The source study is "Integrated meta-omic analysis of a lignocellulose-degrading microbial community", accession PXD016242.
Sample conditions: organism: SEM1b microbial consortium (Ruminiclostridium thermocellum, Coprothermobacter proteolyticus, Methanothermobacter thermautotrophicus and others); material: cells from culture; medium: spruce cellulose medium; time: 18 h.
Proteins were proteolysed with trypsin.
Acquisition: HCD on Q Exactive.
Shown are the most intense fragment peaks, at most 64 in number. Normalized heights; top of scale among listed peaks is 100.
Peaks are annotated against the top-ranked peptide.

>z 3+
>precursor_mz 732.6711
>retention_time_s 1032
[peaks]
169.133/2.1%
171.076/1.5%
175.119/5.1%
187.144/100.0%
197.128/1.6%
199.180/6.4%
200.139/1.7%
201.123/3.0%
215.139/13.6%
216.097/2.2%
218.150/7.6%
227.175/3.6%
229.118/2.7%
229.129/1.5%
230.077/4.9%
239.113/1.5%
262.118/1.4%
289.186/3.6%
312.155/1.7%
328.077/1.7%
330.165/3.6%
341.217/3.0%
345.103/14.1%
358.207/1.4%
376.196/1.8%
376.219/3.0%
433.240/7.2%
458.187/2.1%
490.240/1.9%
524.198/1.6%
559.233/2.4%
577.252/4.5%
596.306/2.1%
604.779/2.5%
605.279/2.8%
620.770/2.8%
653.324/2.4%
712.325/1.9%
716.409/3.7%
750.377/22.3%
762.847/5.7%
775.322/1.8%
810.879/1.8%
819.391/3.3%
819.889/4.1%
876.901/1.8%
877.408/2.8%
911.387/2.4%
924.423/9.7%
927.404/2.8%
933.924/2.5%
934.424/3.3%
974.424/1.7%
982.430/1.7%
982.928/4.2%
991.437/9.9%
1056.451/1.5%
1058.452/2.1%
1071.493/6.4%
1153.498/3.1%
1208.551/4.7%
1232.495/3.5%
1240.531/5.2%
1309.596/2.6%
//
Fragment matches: 187.14 [a2]; 197.13 [b2-H2O]; 200.14 [y2-H2O]; 201.12 [y2-NH3]; 215.14 [b2]; 216.10 [internal NT]; 218.15 [y2]; 229.12 [internal ID]; 230.08 [internal DN]; 289.19 [y3]; 312.16 [b3-H2O]; 330.17 [b3]; 345.10 [internal DND]; 358.21 [y4-H2O]; 376.22 [y4]; 433.24 [y5]; 458.19 [internal IDND]; 559.23 [b5]; 596.31 [y6]; 653.32 [y7]; 750.38 [y8]; 762.85 [y14 2+]; 810.88 [y15-NH3 2+]; 819.39 [y15 2+]; 819.89 [y15 2+ iso1]; 876.90 [y16 2+]; 877.41 [y16 2+ iso1]; 933.92 [y17 2+]; 934.42 [y17 2+ iso1]; 982.43 [y18-H2O 2+]; 982.93 [y18-NH3 2+]; 991.44 [y18 2+]
Candidate peptides:
1. TIDNDLVNTH[Oxidation]FC[Carbamidomethyl]PGYGSAAK 65%
2. none of these 35%
Precursor neutral mass: 2194.991 Da